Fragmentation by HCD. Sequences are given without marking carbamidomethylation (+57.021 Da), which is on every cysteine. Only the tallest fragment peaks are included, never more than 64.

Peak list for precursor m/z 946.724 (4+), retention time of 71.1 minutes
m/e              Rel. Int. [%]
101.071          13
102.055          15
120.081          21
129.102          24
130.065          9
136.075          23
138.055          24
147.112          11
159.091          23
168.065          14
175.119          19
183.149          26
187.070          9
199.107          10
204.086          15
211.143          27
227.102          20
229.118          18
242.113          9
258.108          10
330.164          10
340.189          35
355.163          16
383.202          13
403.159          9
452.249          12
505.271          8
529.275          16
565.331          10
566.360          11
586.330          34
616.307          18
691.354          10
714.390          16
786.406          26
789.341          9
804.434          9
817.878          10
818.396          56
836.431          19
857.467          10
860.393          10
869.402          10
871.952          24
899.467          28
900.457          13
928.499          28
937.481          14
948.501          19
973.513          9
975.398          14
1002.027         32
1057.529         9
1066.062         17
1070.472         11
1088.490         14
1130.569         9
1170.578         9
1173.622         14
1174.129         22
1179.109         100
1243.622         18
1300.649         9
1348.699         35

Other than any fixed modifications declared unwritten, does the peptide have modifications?
Negative.

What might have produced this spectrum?
LDTWDSAGELPLEPEQFLASQQDLKDKLSPQER
Estimated confidence: very strong

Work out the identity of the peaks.
y1 175.119
y4 529.275
y5 616.307
y7 857.467
y14²⁺ 836.431
y15²⁺ 871.952
y16²⁺ 928.499
y17²⁺ 1002.027
y18²⁺ 1066.062
y19²⁺ 1130.569
y20²⁺ 1179.109
y20³⁺ 786.406
y21²⁺ 1243.622
y23²⁺ 1348.699
y23³⁺ 899.467
b2 229.118
b3 330.164
b7 789.341
b9 975.398
b10 1088.490
y18-NH3²⁺ 1057.529
y20-NH3²⁺ 1170.578
b10-H2O 1070.472
int LP-CO 183.149
int GE 187.070
int EP-CO 199.107
int LP 211.143
int EP 227.102
int EQ 258.108
int ELP 340.189
int PEQ 355.163
int DTW 403.159
Imm-Q 101.071
Imm-E 102.055
Imm-F 120.081
Imm-W 159.091

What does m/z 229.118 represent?
The peak at m/z 229.118 is the ion b2, which here means the first 2 residues (LD), charge 1+.

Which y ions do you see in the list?
y1, y4, y5, y7, y14, y15, y16, y17, y18, y19, y20, y21 and y23.

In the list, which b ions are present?
b2, b3, b7, b9 and b10.